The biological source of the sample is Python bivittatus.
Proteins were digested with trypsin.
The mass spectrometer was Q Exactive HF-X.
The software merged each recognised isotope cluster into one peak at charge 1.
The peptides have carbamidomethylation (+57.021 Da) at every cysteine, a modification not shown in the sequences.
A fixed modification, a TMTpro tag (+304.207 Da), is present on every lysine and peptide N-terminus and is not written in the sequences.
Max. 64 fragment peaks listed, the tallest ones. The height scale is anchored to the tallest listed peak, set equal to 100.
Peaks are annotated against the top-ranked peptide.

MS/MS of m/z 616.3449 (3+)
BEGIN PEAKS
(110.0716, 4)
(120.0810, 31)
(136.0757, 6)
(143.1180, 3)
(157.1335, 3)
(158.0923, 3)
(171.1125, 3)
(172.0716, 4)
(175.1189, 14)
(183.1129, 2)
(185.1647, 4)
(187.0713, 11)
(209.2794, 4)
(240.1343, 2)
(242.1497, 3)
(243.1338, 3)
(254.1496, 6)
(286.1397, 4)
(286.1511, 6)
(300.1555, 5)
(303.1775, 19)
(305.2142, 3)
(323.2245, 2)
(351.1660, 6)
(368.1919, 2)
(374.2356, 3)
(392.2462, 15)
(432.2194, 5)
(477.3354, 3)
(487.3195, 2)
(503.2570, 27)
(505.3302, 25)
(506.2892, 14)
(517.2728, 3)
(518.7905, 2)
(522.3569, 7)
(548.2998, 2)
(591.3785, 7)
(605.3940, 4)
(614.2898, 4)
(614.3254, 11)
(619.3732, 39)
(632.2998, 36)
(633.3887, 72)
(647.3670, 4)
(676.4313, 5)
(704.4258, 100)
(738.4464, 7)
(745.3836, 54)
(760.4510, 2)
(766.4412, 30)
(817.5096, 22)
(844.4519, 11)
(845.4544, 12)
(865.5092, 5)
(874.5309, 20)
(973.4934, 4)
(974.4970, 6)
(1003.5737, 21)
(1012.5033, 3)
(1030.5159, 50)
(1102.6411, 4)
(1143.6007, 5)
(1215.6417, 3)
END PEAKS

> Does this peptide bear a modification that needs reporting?
No, there is none to report.

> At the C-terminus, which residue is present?
R, that is, arginine.

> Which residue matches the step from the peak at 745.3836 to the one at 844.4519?
The spacing of 99.0683 matches valine (V), whose residue mass is 99.0684.

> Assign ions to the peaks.
internal-LG-CO = 143.1180; y1-NH3 = 158.0923; internal-LG = 171.1125; y1 = 175.1189; internal-GE = 187.0713; internal-LQ = 242.1497; internal-IE = 243.1338; internal-GEV = 286.1397; y2-NH3 = 286.1511; internal-LGE = 300.1555; y2 = 303.1775; tag ion = 305.2142; b1 = 392.2462; y3 = 432.2194; a2 = 477.3354; b2-H2O = 487.3195; y4 = 503.2570; b2 = 505.3302; a3 = 605.3940; y5-H2O = 614.2898; y5 = 632.2998; b3 = 633.3887; a4 = 676.4313; b4 = 704.4258; y6 = 745.3836; b5 = 817.5096; y7 = 844.4519; b6 = 874.5309; y8 = 973.4934; b7 = 1003.5737; y9-H2O = 1012.5033; y9 = 1030.5159; b8 = 1102.6411; y10 = 1143.6007

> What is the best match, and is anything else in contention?
SLQALGEVIEAEQR (0.99)

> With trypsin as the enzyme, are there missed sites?
No missed cleavages.

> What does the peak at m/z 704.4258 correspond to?
mz=704.4258; ion=b4; description=the first 4 residues (SLQA), charge 1+